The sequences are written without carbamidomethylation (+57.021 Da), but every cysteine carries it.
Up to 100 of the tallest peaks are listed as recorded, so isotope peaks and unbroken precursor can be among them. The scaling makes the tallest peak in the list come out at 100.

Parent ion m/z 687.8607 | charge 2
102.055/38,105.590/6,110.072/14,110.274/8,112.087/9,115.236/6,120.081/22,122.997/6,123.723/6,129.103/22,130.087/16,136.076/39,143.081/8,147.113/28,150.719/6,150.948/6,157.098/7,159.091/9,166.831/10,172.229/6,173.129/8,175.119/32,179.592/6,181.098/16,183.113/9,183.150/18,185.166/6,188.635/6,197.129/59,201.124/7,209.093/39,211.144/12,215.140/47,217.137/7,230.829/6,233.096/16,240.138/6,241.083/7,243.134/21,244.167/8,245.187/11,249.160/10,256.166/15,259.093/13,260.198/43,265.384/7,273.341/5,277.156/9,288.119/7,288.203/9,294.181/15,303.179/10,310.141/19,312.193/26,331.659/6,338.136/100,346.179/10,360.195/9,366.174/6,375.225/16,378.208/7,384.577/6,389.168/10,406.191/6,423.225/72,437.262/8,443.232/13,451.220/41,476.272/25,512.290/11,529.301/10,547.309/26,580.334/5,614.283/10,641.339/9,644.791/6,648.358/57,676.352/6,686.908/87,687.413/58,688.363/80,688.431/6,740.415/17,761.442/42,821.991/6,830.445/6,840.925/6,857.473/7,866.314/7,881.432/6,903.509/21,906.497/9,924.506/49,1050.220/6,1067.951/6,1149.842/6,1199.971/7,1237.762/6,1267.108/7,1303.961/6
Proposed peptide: (-17.03)-QPEIYLTATDLK (confident, 99%)
PTMs: cyclisation to pyroglutamate on the N-terminus | Molecular formula: C63H99N13O21 | Share of listed intensity explained: 42% | Bonds covered: 10 of 11 | Source protein: Interphotoreceptor matrix proteoglycan 1 (IMPG1, Q17R60) | Protein positions: 345-356 | Species: Homo sapiens | Order taken from the database: Q1-P2
What each peak is:
mz,ion
338.136,b3+
423.225,a4+
648.358,y6+
924.506,y8+
260.198,y2+
761.442,y7+
451.220,b4+
136.076,imm. Y
209.093,b2+
102.055,imm. E
147.113,y1+
547.309,y5+
476.272,y4+
129.103,y1-H2O+
310.141,a3+
130.087,y1-NH3+
375.225,y3+
181.098,a2+
389.168,internal TATD
614.283,b5+
529.301,y5-H2O+
906.497,y8-H2O+
288.119,internal ATD

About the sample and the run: The sample derives from Homo sapiens. Recorded for this sample: clinical group: histologically normal; time: adult; material: retina; extract: SDS-PAGE gel protein fractionation; method: gel fractionation, LTQ Orbitrap Velos; fraction: 06. Cleavage enzyme: trypsin. Fragmentation method: HCD.